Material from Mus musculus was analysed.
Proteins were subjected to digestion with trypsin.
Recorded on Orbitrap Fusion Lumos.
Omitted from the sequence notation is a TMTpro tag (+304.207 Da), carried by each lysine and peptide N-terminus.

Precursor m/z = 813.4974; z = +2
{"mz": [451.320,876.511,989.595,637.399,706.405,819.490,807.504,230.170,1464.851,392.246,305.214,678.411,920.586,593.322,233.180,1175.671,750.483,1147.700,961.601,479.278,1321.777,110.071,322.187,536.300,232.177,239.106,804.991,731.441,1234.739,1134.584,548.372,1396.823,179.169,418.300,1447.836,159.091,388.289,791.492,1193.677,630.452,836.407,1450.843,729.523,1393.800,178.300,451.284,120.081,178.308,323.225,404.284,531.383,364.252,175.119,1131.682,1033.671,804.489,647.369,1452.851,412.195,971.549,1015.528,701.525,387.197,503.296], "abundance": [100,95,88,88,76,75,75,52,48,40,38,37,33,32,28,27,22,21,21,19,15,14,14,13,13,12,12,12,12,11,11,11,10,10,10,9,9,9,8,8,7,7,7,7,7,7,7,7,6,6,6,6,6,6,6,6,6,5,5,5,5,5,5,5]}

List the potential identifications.
SSGGLLGLWK [confident]

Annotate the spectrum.
Imm-W at 159.091 | intact tag at 305.214 | a(1) at 364.252 | b(1) at 392.246 | a(2) at 451.284 | y(1) at 451.320 | b(2) at 479.278 | b(3) at 536.300 | b(4) at 593.322 | y(2) at 637.399 | a(5) at 678.411 | b(5) at 706.405 | y(3) at 750.483 | a(6) at 791.492 | precursor-18(2+) at 804.489 | precursor-17(2+) at 804.991 | y(4) at 807.504 | b(6) at 819.490 | b(7) at 876.511 | y(5) at 920.586 | a(8) at 961.601 | b(8) at 989.595 | y(6) at 1033.671 | b(9) at 1175.671 | y(9) at 1234.739

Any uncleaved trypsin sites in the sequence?
Missed cleavages: none.

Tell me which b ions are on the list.
b1, b2, b3, b4, b5, b6, b7, b8 and b9.